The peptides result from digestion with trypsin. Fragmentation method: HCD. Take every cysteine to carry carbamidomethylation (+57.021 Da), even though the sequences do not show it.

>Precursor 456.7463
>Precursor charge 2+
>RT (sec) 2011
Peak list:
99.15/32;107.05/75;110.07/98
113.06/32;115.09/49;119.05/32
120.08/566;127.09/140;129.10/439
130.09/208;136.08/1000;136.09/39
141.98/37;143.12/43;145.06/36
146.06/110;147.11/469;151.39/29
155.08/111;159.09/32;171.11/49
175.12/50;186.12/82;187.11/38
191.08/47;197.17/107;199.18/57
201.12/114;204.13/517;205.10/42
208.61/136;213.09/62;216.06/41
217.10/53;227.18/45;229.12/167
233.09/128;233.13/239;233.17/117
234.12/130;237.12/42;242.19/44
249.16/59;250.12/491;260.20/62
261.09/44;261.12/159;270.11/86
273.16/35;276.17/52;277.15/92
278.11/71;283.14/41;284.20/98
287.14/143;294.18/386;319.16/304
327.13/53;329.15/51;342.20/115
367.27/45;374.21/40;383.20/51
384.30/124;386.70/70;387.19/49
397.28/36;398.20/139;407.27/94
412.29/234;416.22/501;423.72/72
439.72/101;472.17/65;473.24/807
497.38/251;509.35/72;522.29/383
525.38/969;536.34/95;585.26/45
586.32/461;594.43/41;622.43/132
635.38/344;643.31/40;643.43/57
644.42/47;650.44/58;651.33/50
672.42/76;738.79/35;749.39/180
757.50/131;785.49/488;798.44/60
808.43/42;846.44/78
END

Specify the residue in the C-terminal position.
Lysine, symbol K.

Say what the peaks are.
y1 +K 147.11
y2 +F 294.18
y3 +I 407.27
y4 +D 522.29
y5 +L 635.38
y6 +Y 798.44
b2 +NY 278.11
y1-H2O 129.10
y1-NH3 130.09
y2-H2O 276.17
y2-NH3 277.15
a2 250.12
internal-LDI 342.20
F immonium 120.08
Y immonium 136.08

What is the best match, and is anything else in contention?
#1 NYLDIFK (99%)
Another precursor seems to contribute: KLGILPYLGPDGK, charge 3, m/z 457.61; its peaks: y2 204.13, b2 242.19, y3 319.16, b4 412.29, y4 416.22, y5 473.24, b5 525.38, y6 586.32, b6 622.43, b7 785.49, y8 846.44